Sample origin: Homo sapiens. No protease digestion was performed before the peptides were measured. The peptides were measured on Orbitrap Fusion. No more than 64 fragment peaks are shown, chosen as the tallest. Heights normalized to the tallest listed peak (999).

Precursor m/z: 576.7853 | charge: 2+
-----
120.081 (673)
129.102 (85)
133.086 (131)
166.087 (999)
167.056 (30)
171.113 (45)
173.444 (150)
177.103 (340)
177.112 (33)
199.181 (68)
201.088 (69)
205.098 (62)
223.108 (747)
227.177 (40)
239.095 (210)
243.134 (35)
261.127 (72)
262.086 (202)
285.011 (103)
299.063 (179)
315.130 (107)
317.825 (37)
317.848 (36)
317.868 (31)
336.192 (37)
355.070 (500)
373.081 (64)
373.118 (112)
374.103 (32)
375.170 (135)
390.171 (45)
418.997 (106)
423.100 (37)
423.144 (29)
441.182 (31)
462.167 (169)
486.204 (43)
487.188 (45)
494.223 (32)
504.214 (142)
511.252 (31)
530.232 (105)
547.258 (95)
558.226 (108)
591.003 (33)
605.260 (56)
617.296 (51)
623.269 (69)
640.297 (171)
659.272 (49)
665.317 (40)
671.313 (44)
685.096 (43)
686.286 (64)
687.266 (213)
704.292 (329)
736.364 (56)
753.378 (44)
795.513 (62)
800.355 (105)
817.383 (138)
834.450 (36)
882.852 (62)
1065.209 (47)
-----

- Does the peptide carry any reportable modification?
  Yes. Modification(s): oxidation on M4.

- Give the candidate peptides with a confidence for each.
  AENM[Oxidation]LEILGF
Match probability: 99%

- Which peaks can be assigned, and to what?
  * 120.081 = immonium F
* 166.087 = y1
* 171.113 = int(LG)
* 199.181 = int(IL-CO)
* 201.088 = b2
* 205.098 = y2-H2O
* 223.108 = y2
* 227.177 = int(IL)
* 243.134 = int(LE)
* 261.127 = int(M[Oxidation]L)
* 262.086 = int(NM[Oxidation])
* 315.130 = b3
* 336.192 = y3
* 375.170 = int(NM[Oxidation]L)
* 390.171 = int(M[Oxidation]LE)
* 462.167 = b4
* 504.214 = int(ENM[Oxidation]L)
* 511.252 = b5-CH4SO
* 558.226 = b5-NH3
* 640.297 = b6-CH4SO
* 686.286 = b6-H2O
* 687.266 = b6-NH3
* 704.292 = b6
* 753.378 = b7-CH4SO
* 800.355 = b7-NH3
* 817.383 = b7

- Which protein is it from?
  Double-stranded RNA-binding protein Staufen homolog 1 (STAU1, O95793), residues 345 to 354.

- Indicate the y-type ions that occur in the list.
  y1, y2 and y3.

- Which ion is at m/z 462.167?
  The identity of the m/z 462.167 peak is b4: the first 4 residues (AENM), charge 1+.